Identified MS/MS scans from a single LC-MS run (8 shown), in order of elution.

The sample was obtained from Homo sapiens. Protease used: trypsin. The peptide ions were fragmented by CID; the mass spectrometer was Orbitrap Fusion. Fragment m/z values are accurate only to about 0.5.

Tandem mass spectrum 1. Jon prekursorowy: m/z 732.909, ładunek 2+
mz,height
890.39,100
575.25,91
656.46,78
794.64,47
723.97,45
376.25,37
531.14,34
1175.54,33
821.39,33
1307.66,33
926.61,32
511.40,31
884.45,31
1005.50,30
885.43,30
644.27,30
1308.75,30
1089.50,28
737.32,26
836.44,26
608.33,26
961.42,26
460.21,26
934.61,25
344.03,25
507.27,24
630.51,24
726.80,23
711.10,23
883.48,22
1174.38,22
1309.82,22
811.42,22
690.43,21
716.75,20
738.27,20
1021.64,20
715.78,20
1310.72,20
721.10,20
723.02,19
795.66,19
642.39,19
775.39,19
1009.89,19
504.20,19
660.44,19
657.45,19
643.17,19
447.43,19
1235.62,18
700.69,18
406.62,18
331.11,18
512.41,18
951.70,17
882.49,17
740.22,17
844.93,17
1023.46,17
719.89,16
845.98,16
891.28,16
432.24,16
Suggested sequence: (tmt)-TEALMDAQK(tmt) [near certain, 99%]
Modifications: a TMT 6/10/11-plex tag on the N-terminus and a TMT 6/10/11-plex tag on K9
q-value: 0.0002
Interpreted peaks: 376.25 = y1; 504.20 = y2; 575.25 = y3; 690.43 = y4; 821.39 = y5; 934.61 = y6; 1005.50 = y7; 331.11 = b1; 460.21 = b2; 531.14 = b3; 644.27 = b4; 775.39 = b5; 890.39 = b6; 961.42 = b7; 1089.50 = b8; 432.24 = a2; 723.97 = p-H2O 2+; 891.28 = b6 isotope

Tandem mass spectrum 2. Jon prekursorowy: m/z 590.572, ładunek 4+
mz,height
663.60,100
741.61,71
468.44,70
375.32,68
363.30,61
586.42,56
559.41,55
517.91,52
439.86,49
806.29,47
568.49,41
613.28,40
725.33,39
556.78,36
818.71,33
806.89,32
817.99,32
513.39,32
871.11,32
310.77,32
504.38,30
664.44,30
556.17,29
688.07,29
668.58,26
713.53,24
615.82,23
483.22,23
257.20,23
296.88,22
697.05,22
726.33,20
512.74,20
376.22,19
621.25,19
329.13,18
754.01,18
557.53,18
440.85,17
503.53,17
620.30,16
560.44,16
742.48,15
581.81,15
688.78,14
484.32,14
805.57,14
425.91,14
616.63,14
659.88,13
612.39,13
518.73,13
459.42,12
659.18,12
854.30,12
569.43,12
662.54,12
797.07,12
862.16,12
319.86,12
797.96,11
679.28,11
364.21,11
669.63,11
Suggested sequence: (tmt)-VPGHEEGVTISGLEPDHK(tmt) [near certain, 99%]
Modifications: a TMT 6/10/11-plex tag on the N-terminus and a TMT 6/10/11-plex tag on K18
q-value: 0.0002
Interpreted peaks: 513.39 = y2; 725.33 = y4; 854.30 = y5; 613.28 = y9 2+; 663.60 = y10 2+; 741.61 = y12 2+; 806.29 = y13 2+; 329.13 = b1; 483.22 = b3; 620.30 = b4; 310.77 = b4 2+; 375.32 = b5 2+; 439.86 = b6 2+; 468.44 = b7 2+; 517.91 = b8 2+; 568.49 = b9 2+; 668.58 = b11 2+; 697.05 = b12 2+; 817.99 = b14 2+; 586.42 = p-H2O 4+; 726.33 = y4 isotope

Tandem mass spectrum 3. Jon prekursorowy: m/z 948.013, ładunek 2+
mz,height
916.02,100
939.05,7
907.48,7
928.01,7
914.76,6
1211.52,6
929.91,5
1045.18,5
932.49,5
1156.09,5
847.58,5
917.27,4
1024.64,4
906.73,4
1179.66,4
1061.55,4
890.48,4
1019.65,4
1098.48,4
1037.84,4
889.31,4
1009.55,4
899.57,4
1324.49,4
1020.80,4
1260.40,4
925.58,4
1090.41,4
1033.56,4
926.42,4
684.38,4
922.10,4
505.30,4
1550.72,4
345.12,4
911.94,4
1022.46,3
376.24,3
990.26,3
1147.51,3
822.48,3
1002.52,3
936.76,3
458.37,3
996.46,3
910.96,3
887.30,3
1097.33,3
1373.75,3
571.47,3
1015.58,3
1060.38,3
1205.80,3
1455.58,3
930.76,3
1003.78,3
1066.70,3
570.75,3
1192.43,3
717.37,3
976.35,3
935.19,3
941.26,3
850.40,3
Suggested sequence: (tmt)-DLLLNTM(ox)SQEEK(tmt) [very likely, 90%]
Modifications: a TMT 6/10/11-plex tag on the N-terminus, oxidation on M7 and a TMT 6/10/11-plex tag on K12
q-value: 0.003
Interpreted peaks: 376.24 = y1; 505.30 = y2; 996.46 = y6; 1211.52 = y8; 1324.49 = y9; 1550.72 = y11; 345.12 = b1; 458.37 = b2; 571.47 = b3; 684.38 = b4; 899.57 = b6; 1373.75 = b10-NH3

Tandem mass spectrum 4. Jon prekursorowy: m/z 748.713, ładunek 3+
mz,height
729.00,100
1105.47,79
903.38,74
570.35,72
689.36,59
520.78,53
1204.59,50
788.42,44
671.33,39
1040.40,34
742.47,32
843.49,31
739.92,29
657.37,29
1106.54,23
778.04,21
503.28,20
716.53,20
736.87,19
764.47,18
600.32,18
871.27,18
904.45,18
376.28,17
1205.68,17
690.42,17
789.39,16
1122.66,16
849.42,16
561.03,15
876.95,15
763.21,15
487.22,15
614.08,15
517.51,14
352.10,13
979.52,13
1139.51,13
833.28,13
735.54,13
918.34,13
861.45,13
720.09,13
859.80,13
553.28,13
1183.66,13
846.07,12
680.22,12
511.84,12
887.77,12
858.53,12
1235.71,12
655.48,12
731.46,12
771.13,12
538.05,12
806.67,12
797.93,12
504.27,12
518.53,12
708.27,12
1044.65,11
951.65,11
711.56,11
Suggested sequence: (tmt)-QEIGWFDVHDVGELNTR [near certain, 99%]
Modifications: a TMT 6/10/11-plex tag on the N-terminus
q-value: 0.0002
Interpreted peaks: 503.28 = y4; 689.36 = y6; 788.42 = y7; 903.38 = y8; 1040.40 = y9; 520.78 = y9 2+; 1139.51 = y10; 570.35 = y10 2+; 487.22 = b2; 600.32 = b3; 657.37 = b4; 843.49 = b5; 1105.47 = b7; 1204.59 = b8; 671.33 = b9 2+; 729.00 = b10 2+; 797.93 = b12-H2O 2+; 690.42 = y6 isotope; 789.39 = y7 isotope; 904.45 = y8 isotope; 1106.54 = b7 isotope; 1205.68 = b8 isotope

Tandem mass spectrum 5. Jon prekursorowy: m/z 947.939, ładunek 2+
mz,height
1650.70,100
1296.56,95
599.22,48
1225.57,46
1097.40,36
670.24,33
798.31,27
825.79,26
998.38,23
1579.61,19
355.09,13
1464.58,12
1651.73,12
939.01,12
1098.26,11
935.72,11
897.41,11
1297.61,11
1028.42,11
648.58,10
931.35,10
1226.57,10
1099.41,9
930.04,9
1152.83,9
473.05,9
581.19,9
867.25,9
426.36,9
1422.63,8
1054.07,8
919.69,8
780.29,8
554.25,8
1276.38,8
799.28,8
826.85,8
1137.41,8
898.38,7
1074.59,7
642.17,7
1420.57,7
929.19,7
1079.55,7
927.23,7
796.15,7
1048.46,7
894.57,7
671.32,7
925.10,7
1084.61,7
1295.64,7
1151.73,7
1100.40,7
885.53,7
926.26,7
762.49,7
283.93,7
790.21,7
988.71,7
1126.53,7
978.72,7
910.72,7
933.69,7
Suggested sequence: (tmt)-GC(cam)YWAMVQAPADAPE [near certain, 99%]
Modifications: a TMT 6/10/11-plex tag on the N-terminus and carbamidomethylation on C2
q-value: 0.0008
Interpreted peaks: 599.22 = y6; 670.24 = y7; 798.31 = y8; 897.41 = y9; 1028.42 = y10; 1099.41 = y11; 867.25 = b5; 998.38 = b6; 1097.40 = b7; 1225.57 = b8; 1296.56 = b9; 1464.58 = b11; 1579.61 = b12; 1650.70 = b13; 581.19 = y6-H2O; 780.29 = y8-H2O; 1079.55 = b7-H2O; 939.01 = p-H2O 2+; 671.32 = y7 isotope; 799.28 = y8 isotope; 898.38 = y9 isotope; 1098.26 = b7 isotope; 1100.40 = y11 isotope; 1226.57 = b8 isotope; 1297.61 = b9 isotope; 1651.73 = b13 isotope

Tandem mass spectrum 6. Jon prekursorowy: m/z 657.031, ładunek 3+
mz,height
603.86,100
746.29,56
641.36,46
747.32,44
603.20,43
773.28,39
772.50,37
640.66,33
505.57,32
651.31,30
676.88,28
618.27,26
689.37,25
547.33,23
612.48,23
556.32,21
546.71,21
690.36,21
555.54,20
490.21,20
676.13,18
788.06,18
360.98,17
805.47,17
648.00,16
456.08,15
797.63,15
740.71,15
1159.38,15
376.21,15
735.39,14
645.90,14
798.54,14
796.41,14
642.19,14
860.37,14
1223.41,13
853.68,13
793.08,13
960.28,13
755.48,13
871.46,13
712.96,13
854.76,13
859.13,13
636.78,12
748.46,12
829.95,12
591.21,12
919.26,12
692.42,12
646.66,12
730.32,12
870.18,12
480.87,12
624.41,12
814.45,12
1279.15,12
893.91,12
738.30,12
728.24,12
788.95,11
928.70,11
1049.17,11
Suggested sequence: (tmt)-IPEVELVTLGAQEEGR [near certain, 99%]
Modifications: a TMT 6/10/11-plex tag on the N-terminus
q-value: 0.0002
Interpreted peaks: 490.21 = y4; 618.27 = y5; 689.37 = y6; 746.29 = y7; 480.87 = y9 2+; 556.32 = b8 2+; 612.48 = b9 2+; 641.36 = b10 2+; 676.88 = b11 2+; 740.71 = b12 2+

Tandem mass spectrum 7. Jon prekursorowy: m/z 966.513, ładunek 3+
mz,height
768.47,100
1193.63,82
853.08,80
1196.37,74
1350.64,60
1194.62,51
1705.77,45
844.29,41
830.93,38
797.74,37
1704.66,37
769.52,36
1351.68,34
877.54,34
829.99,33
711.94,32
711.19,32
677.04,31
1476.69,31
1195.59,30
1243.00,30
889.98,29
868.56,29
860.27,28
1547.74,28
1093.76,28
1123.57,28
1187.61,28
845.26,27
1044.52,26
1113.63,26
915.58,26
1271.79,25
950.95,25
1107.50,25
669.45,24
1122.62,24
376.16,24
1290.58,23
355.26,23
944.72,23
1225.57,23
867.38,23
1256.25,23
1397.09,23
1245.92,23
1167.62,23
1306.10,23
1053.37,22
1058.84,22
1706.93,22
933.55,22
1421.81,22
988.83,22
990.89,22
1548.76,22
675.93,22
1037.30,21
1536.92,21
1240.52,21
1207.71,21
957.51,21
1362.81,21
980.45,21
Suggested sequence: (tmt)-ALPSAVPDAAAPADAPSGLEAELEHLR [very likely, 90%]
Modifications: a TMT 6/10/11-plex tag on the N-terminus
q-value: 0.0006
Interpreted peaks: 867.38 = y7; 1350.64 = y12; 675.93 = y12 2+; 1421.81 = y13; 711.19 = y13 2+; 1704.66 = y16; 853.08 = y16 2+; 1243.00 = y25 2+; 669.45 = b5; 768.47 = b6; 980.45 = b8; 1122.62 = b10; 1193.63 = b11; 1476.69 = b14; 1547.74 = b15; 1306.10 = b25 2+; 769.52 = b6 isotope; 1194.62 = b11 isotope; 1351.68 = y12 isotope; 1548.76 = b15 isotope; 1705.77 = y16 isotope

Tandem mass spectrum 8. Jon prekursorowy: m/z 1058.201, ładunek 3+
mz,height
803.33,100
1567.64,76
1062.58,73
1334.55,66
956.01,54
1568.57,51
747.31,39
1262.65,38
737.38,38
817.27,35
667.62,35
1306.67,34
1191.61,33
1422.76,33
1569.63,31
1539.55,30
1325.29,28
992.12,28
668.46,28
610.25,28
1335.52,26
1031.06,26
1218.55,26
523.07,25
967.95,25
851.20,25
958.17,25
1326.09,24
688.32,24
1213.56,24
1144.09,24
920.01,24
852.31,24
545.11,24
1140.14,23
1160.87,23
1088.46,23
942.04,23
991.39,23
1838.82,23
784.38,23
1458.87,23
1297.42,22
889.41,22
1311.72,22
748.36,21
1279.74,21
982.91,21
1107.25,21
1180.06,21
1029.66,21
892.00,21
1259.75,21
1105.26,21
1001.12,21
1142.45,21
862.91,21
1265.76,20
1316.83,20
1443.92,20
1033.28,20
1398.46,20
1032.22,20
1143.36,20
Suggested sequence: (tmt)-VPLAHPEDMDPSDNYAEPIDTIFK(tmt) [near certain, 99%]
Modifications: a TMT 6/10/11-plex tag on the N-terminus and a TMT 6/10/11-plex tag on K24
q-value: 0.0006
Interpreted peaks: 737.38 = y4; 1062.58 = y7; 1191.61 = y8; 1262.65 = y9; 1838.82 = y14; 920.01 = y14 2+; 1213.56 = y19 2+; 1422.76 = y23 2+; 747.31 = b5; 1088.46 = b8; 1334.55 = b10; 667.62 = b10 2+; 817.27 = b13 2+; 956.01 = b15 2+; 991.39 = b16 2+; 1160.87 = b19 2+; 1218.55 = b20 2+; 610.25 = b4 or b9 2+; 748.36 = b5 isotope; 1335.52 = b10 isotope